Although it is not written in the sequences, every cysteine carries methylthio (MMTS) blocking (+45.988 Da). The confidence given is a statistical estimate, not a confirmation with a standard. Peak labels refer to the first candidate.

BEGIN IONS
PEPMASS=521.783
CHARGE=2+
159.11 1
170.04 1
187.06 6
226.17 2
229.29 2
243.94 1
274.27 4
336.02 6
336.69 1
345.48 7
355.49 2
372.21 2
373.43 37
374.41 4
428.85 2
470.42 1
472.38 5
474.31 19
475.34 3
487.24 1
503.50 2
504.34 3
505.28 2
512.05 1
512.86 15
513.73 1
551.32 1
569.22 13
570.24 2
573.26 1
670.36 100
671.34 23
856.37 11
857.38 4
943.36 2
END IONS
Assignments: 159.11 is a2, 187.06 is b2, 428.85 is y8++, 472.38 is y9++, 474.31 is y4, 475.34 is y4 13C, 512.86 is precursor-H2O++, 569.22 is b6, 570.24 is b6 13C, 670.36 is y6, 671.34 is y6 13C, 856.37 is y8, 857.38 is y8 13C
Putative IDs: {"VSGEPVPTTR": "99%"}
Mods: none | Molecular formula: C44H75N13O16 | Theoretical neutral mass: 1041.5455 Da | Protein: non-specific serine/threonine protein kinase (BEMITA_LOCUS13833, A0A9P0AP93) | Location: 4705-4714 | Observed mass: 1041.551 Da | Residues the ladder does not order: G3-E4, P5-V6, P7-R10

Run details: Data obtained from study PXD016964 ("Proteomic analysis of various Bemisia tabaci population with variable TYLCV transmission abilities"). Species sampled: Bemisia tabaci. The sample: material: whole adult insects; medium: cotton seedlings. Protease for the digest: trypsin. Source instrument: LTQ Orbitrap Velos. Expect fragment mass errors of up to 0.5 m/z.